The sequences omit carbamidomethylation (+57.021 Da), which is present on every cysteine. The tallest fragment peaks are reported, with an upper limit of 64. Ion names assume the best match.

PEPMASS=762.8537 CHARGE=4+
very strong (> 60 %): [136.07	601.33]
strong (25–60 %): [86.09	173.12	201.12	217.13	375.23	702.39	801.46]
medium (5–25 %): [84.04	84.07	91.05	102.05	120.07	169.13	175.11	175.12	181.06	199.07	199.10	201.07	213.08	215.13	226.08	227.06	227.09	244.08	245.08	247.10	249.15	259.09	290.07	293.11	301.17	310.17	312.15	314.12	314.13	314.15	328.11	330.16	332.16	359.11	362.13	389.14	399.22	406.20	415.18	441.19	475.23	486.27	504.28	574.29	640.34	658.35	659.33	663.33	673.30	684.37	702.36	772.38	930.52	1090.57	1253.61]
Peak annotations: {"175.12": "y1 +R", "375.23": "y3 +SI", "504.28": "y4 +E", "601.33": "y5 +P", "301.17": "y5++", "702.39": "y6 +T", "801.46": "y7 +V", "332.16": "b3 +IMS", "574.29": "b5 +LE", "486.27": "y4-H2O", "684.37": "y6-H2O", "314.15": "b3-H2O", "314.13": "int PES", "406.20": "int LEY", "415.18": "int TPES"}
Match: IMSLEESLEYLNEDEYCEVTPESIR (prob. 0.90)
Formula: C130H202N30O50S2; Theoretical neutral mass: 3047.3627 Da; Precursor mass error: +7.5 ppm; Matched intensity: 30%; Bond coverage: 8 of 24; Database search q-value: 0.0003; From protein: Large ribosomal subunit assembly factor BipA (bipA, O07631); Species: Bacillus subtilis; Observed mass: 3047.386 Da; Stretches of unproven order: I1-S3, L4-E5, E6-E18, S23-I24

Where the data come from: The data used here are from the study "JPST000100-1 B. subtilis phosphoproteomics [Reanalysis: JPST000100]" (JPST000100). Taxonomy: Bacillus subtilis. Sample details: extract: phosphopeptide enrichment. Cleavage enzyme: trypsin. Tandem mass spectra were obtained on TripleTOF 5600.